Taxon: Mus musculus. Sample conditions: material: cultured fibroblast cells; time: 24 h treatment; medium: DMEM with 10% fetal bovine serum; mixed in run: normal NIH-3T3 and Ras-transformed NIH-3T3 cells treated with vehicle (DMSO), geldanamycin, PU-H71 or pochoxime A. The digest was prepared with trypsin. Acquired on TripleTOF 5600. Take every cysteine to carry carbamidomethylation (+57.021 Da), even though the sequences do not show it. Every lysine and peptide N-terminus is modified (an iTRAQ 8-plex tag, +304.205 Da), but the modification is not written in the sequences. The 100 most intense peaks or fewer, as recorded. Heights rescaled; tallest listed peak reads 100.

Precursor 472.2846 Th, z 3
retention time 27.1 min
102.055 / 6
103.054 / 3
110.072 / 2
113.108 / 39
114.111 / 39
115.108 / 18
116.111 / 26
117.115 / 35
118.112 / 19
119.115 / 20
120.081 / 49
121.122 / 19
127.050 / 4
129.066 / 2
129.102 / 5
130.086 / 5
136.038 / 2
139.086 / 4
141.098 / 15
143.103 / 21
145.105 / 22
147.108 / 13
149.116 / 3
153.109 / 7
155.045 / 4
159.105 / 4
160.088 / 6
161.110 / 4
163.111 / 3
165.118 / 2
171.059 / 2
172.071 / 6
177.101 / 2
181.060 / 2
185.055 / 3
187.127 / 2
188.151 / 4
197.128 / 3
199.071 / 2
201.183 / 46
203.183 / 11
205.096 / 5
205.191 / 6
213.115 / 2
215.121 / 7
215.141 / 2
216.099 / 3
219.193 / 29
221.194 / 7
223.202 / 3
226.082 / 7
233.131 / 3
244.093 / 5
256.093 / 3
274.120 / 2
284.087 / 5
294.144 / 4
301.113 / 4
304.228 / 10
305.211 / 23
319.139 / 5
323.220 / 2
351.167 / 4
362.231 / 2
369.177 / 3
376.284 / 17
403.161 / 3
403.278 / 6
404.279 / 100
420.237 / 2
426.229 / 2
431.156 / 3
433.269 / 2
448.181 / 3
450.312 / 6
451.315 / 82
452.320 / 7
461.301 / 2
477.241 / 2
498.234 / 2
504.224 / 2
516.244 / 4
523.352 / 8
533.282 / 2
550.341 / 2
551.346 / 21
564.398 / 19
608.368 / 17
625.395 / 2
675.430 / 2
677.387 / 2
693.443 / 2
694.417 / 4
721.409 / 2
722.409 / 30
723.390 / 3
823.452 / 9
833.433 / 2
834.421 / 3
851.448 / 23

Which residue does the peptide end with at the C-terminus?
It is lysine (K).

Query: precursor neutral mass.
1413.832 Da, found by subtracting 1.00728 from the m/z and multiplying the difference by 3.

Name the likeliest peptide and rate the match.
#1 VFGNEIK 99%

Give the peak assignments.
y1 = 451.315 | y2 = 564.398 | y3 = 693.443 | b1 = 404.279 | b2 = 551.346 | b3 = 608.368 | b4 = 722.409 | b5 = 851.448 | y3-H2O = 675.430 | b5-H2O = 833.433 | b5-NH3 = 834.421 | a1 = 376.284 | a2 = 523.352 | a4 = 694.417 | a5 = 823.452 | internal-GN = 172.071 | internal-FG-CO = 177.101 | internal-FG = 205.096 | internal-NE-CO = 216.099 | internal-NE-H2O = 226.082 | internal-NE = 244.093 | internal-GNE = 301.113 | internal-FGN = 319.139 | internal-FGNE = 448.181 | E immonium = 102.055 | whole tag = 305.211 | reporter = 113.108 | reporter = 114.111 | reporter = 115.108 | reporter = 116.111 | reporter = 117.115 | reporter = 118.112 | reporter = 119.115 | reporter = 121.122 | y1 isotope = 452.320

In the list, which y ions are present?
y1, y2 and y3.